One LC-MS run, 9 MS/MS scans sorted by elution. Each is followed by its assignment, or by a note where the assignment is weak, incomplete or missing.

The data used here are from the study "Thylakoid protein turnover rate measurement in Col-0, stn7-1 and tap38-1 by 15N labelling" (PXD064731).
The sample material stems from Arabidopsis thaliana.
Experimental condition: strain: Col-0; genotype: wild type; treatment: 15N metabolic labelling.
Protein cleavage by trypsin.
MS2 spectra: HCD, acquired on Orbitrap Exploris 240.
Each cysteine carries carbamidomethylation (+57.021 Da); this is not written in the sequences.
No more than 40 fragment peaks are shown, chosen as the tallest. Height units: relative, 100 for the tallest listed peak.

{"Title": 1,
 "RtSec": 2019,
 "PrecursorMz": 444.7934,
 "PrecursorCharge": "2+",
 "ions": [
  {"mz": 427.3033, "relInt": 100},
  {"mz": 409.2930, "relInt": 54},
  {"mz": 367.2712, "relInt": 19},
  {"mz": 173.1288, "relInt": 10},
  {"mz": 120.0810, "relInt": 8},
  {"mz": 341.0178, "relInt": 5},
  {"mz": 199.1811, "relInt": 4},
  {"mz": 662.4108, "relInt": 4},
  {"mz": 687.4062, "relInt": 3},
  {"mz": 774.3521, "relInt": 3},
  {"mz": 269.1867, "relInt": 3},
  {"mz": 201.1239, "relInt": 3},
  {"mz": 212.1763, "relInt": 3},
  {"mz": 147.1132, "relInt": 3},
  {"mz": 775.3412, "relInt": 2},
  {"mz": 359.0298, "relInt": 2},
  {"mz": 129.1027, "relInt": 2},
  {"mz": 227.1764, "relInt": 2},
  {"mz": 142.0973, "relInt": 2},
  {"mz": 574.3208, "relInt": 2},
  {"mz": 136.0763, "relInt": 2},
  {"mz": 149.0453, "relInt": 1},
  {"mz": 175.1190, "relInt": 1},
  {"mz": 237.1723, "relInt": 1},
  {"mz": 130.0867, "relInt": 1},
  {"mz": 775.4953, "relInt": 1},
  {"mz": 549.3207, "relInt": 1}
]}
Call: ILLSTTIK
Assignment confidence: high
Alternative assignments: nothing close
Fragment matches:
147.1132  y(1)
549.3207  y(5)
662.4108  y(6)
775.4953  y(7)
227.1764  b(2)
129.1027  y(1)-H2O
130.0867  y(1)-NH3
199.1811  a(2)

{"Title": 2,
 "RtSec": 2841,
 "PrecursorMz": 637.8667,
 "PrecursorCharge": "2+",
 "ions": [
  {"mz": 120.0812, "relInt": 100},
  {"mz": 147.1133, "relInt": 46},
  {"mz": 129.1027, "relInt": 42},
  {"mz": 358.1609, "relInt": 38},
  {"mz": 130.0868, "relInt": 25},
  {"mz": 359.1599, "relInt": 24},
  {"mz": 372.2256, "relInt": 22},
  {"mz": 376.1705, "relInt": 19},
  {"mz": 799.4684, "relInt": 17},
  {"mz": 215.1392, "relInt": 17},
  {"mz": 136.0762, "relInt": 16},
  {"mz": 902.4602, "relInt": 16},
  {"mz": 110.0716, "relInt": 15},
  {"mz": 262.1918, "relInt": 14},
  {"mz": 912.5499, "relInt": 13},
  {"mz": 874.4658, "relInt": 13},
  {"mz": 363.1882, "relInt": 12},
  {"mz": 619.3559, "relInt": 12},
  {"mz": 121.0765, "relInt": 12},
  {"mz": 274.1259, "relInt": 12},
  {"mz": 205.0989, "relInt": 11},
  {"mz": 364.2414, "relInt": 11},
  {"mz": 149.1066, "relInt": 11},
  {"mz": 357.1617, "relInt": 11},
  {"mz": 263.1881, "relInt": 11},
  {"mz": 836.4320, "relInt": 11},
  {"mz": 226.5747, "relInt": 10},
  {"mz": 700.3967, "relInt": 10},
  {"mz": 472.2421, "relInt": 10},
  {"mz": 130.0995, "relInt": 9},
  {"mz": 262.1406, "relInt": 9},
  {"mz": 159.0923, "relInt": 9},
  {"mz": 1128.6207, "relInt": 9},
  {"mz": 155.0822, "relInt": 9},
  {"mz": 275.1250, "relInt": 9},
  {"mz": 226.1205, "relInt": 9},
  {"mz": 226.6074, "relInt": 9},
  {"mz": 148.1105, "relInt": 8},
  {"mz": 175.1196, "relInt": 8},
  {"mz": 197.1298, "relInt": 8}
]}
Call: RPFLWVITDK
Assignment confidence: very high
Alternative assignments: nothing close
Fragment matches:
147.1133  y(1)
262.1406  y(2)
363.1882  y(3)
700.3967  b(5)
799.4684  b(6)
912.5499  b(7)
1128.6207  b(9)
129.1027  y(1)-H2O
130.0868  y(1)-NH3
120.0812  imm F
159.0923  imm W

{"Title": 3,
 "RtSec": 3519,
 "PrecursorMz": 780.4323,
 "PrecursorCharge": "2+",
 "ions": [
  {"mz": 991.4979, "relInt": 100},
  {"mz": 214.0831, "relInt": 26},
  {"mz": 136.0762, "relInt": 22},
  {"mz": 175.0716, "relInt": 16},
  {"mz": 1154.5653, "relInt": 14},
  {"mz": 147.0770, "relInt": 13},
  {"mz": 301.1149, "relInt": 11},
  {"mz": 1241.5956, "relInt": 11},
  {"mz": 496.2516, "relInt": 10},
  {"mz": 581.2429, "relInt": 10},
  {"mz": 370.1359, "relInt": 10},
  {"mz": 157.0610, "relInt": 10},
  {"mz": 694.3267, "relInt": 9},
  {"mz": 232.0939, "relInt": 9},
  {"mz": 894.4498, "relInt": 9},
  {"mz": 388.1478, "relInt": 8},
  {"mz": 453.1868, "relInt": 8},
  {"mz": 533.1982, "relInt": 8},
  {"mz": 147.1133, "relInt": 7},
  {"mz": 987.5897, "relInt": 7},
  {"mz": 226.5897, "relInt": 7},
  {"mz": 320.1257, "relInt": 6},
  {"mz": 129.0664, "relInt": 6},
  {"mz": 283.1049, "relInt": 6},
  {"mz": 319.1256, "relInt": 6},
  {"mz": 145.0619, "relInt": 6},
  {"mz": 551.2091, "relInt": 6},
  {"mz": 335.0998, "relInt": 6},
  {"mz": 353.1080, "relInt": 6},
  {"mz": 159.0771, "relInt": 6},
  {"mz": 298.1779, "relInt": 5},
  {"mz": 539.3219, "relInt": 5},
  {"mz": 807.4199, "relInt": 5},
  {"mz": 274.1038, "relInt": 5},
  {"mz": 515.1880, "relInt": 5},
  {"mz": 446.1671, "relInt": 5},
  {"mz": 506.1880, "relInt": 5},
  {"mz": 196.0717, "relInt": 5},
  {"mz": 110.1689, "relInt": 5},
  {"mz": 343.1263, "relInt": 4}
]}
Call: SAVDSIALLQSNLTK
Assignment confidence: low
Alternative assignments: nothing close
Fragment matches:
147.1133  y(1)
987.5897  y(9)
159.0771  b(2)

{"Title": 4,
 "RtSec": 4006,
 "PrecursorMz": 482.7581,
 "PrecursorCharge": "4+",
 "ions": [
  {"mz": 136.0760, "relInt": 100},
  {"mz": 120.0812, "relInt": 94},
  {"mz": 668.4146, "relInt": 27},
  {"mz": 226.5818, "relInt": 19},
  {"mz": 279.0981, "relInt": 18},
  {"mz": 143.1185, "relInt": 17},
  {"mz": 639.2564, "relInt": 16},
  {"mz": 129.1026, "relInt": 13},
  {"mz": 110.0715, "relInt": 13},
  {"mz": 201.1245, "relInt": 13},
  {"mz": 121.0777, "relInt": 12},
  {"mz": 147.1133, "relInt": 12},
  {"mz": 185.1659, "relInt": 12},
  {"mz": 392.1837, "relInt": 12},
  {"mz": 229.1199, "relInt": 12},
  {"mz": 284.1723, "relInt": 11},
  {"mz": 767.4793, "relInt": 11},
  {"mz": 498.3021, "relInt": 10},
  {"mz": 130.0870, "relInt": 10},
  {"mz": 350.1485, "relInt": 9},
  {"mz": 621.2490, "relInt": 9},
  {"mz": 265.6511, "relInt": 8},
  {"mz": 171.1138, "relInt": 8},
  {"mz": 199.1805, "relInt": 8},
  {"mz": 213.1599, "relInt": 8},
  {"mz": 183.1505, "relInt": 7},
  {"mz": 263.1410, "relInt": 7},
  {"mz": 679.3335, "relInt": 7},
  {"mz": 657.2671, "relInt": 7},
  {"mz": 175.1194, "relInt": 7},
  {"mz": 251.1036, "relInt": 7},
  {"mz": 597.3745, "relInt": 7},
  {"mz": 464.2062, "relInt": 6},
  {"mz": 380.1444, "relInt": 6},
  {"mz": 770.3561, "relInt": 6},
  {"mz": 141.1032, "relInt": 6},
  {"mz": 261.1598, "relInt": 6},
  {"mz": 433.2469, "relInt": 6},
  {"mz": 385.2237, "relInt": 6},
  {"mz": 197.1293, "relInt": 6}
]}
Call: ETHMTGIYDLVAVLTHK
Assignment confidence: very high
Alternative assignments: nothing close
Fragment matches:
147.1133  y(1)
284.1723  y(2)
385.2237  y(3)
498.3021  y(4)
597.3745  y(5)
668.4146  y(6)
767.4793  y(7)
657.2671  b(6)
770.3561  b(7)
129.1026  y(1)-H2O
130.0870  y(1)-NH3
350.1485  b(3)-H2O
639.2564  b(6)-H2O
143.1185  internal-GI-CO
171.1138  internal-GI
185.1659  internal-LV-CO
201.1245  internal-DL-CO
213.1599  internal-LV
229.1199  internal-DL
251.1036  internal-YD-CO
279.0981  internal-YD
392.1837  internal-IYD
110.0715  imm H
136.0760  imm Y

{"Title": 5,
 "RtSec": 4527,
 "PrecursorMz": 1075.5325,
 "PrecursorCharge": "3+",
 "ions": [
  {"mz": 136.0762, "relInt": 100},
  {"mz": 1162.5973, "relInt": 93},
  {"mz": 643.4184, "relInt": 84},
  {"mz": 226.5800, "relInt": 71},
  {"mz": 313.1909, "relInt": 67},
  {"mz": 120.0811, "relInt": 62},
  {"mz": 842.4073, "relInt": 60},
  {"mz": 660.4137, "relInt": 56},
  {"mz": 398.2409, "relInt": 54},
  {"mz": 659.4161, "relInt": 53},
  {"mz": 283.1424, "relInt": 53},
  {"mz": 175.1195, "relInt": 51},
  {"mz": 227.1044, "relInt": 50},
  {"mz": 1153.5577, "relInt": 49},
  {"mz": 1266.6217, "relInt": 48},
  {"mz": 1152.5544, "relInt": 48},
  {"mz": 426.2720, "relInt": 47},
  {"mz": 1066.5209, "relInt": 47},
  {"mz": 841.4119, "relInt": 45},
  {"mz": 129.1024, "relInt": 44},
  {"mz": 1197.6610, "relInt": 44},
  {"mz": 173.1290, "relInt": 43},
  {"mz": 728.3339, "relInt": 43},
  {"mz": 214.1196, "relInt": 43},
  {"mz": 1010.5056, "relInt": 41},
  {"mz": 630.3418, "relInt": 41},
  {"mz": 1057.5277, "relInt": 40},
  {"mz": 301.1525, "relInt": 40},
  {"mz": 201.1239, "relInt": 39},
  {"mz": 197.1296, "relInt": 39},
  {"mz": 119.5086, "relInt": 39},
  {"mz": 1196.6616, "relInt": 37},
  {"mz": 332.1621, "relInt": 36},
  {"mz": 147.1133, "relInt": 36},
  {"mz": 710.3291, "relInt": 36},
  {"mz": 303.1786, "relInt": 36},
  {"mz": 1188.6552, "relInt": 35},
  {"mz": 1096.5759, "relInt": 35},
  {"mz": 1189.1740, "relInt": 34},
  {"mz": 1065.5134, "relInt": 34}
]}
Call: VNSLTSIETEMPFSYYSLPFCKPSEGIK
Assignment confidence: low
Alternative assignments: nothing close
Fragment matches:
147.1133  y(1)
630.3418  y(6)
1162.5973  y(10)
1010.5056  y(17)++
214.1196  b(2)
301.1525  b(3)
129.1024  y(1)-H2O
283.1424  b(3)-H2O
313.1909  internal-KPS
332.1621  internal-PFS
120.0811  imm F
136.0762  imm Y

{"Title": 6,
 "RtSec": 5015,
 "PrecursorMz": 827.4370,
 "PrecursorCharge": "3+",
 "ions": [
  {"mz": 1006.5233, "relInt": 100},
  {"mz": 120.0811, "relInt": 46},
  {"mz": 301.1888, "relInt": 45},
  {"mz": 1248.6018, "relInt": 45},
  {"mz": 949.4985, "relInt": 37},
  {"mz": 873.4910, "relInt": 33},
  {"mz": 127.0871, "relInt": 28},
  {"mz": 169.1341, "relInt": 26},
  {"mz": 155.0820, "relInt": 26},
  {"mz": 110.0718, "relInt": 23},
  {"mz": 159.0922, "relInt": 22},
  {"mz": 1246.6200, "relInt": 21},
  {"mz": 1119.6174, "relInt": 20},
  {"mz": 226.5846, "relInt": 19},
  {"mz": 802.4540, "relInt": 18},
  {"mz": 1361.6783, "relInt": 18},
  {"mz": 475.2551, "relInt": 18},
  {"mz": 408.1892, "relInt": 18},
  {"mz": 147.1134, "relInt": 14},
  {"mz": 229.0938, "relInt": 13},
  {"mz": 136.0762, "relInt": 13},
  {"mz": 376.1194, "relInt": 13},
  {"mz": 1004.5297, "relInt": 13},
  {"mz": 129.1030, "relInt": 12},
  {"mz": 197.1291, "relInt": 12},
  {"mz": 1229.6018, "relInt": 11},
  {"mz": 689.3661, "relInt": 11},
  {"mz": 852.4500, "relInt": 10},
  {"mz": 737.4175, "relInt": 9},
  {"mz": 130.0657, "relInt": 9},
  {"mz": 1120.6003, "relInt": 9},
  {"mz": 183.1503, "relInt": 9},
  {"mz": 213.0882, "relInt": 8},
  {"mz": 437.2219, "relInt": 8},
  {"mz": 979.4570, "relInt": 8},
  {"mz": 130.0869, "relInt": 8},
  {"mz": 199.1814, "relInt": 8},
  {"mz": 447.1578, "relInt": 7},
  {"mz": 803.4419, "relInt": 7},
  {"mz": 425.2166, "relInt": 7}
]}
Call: KNAFDLLAMEDLIGPDTLNYVK
Assignment confidence: very high
Alternative assignments: nothing close
Fragment matches:
147.1134  y(1)
737.4175  y(6)
852.4500  y(7)
949.4985  y(8)
475.2551  y(8)++
1006.5233  y(9)
1119.6174  y(10)
689.3661  b(6)
802.4540  b(7)
873.4910  b(8)
1004.5297  b(9)
1248.6018  b(11)
1361.6783  b(12)
129.1030  y(1)-H2O
130.0869  y(1)-NH3
127.0871  internal-GP-CO
155.0820  internal-GP
213.0882  internal-PD
376.1194  internal-MED
447.1578  internal-AMED
120.0811  imm F
136.0762  imm Y

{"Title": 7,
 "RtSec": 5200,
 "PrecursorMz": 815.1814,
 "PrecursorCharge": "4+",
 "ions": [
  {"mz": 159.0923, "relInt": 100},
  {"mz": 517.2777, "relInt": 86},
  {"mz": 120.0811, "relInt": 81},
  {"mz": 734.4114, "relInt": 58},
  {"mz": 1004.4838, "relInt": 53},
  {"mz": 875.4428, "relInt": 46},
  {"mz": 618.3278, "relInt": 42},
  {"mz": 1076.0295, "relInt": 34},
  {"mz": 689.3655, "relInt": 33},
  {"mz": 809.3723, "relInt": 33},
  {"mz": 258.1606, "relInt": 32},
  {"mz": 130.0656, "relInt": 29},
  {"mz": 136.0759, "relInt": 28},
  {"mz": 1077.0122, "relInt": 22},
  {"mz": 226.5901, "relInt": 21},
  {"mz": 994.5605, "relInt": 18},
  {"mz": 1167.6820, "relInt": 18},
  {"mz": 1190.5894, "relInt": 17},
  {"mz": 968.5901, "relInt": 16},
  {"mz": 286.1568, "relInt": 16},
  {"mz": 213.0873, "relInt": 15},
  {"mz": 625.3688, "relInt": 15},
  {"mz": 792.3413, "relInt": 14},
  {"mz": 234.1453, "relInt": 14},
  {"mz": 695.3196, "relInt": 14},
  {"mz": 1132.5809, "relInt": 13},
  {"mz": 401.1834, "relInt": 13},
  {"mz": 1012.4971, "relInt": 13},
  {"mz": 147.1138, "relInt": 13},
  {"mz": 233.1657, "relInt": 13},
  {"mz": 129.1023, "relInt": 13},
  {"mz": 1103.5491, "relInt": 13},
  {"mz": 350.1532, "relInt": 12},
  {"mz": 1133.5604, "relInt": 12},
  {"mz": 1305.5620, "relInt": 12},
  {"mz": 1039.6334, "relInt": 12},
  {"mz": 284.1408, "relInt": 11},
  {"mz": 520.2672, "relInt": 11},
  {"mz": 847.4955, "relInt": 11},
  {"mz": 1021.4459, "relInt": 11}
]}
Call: WNVQAEIVHCRWAMLGAAGIFIPEFLTK
Assignment confidence: low
Alternative assignments: nothing close
Fragment matches:
147.1138  y(1)
734.4114  y(6)
847.4955  y(7)
994.5605  y(8)
1076.0295  b(19)++
1132.5809  b(20)++
129.1023  y(1)-H2O
120.0811  imm F
159.0923  imm W

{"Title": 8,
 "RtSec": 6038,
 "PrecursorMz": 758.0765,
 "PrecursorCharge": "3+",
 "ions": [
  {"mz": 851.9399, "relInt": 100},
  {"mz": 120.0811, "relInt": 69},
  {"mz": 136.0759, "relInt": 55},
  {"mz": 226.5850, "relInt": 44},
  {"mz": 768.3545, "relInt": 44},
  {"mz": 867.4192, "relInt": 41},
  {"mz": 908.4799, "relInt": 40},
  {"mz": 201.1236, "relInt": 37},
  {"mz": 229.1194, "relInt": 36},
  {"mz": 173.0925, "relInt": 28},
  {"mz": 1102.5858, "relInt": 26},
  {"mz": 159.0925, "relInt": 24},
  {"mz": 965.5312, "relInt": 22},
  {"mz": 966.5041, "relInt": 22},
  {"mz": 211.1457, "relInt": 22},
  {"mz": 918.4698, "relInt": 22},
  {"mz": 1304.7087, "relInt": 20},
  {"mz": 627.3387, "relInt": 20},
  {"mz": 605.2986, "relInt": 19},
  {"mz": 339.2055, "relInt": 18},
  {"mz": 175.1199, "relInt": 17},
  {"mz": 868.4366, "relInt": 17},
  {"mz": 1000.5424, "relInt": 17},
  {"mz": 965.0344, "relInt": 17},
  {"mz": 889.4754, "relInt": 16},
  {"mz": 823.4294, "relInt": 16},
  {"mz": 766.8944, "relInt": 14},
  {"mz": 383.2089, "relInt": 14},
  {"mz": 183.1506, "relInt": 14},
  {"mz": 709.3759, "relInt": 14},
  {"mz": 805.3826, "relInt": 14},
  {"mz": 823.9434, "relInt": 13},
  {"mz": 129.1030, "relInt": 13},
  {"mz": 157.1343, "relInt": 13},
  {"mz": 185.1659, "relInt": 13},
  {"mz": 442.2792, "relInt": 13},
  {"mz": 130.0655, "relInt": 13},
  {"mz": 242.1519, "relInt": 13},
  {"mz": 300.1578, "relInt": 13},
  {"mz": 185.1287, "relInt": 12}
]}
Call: EVLPWVMLPLQVVYVDESR
Assignment confidence: high
Alternative assignments: nothing close
Fragment matches:
175.1199  y(1)
605.2986  y(5)
768.3545  y(6)
867.4192  y(7)
966.5041  y(8)
1304.7087  y(11)
709.3759  y(12)++
229.1194  b(2)
908.4799  y(15)-H2O++
201.1236  a(2)
339.2055  internal-PLQ
383.2089  internal-PWV
627.3387  internal-PWVML
136.0759  imm Y
159.0925  imm W

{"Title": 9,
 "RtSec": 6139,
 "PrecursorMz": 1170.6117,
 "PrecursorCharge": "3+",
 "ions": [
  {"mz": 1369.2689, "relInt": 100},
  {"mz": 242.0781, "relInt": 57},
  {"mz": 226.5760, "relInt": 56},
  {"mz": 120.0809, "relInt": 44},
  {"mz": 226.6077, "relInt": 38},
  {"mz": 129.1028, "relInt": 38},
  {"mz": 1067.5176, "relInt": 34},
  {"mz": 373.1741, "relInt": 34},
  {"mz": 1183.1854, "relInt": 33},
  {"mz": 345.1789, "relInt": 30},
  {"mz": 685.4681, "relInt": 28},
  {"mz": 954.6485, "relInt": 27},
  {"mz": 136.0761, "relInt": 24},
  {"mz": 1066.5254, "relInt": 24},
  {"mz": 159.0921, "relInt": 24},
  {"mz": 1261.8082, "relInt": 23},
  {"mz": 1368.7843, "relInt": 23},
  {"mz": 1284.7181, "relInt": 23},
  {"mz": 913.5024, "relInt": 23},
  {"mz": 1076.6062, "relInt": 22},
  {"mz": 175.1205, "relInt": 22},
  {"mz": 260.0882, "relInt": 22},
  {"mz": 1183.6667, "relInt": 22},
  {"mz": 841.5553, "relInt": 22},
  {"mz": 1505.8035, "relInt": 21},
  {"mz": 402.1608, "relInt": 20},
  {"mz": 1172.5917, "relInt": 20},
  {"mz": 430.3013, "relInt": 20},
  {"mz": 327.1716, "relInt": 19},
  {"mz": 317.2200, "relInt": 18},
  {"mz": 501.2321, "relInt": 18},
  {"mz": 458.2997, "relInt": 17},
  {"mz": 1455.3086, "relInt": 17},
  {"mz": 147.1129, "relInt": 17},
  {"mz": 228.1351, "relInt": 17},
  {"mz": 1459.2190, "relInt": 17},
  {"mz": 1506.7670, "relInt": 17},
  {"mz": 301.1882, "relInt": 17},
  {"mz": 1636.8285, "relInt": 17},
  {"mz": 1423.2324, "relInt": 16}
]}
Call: DSGLQTGDPAGFTLADTLACGTVGHIIGVGVVLGLK
Assignment confidence: high
Alternative assignments: nothing close
Fragment matches:
147.1129  y(1)
317.2200  y(3)
430.3013  y(4)
685.4681  y(7)
841.5553  y(9)
954.6485  y(10)
1261.8082  y(13)
1284.7181  y(26)++
1368.7843  y(28)++
260.0882  b(3)
373.1741  b(4)
501.2321  b(5)
129.1028  y(1)-H2O
242.0781  b(3)-H2O
345.1789  a(4)
402.1608  internal-QTGD
120.0809  imm F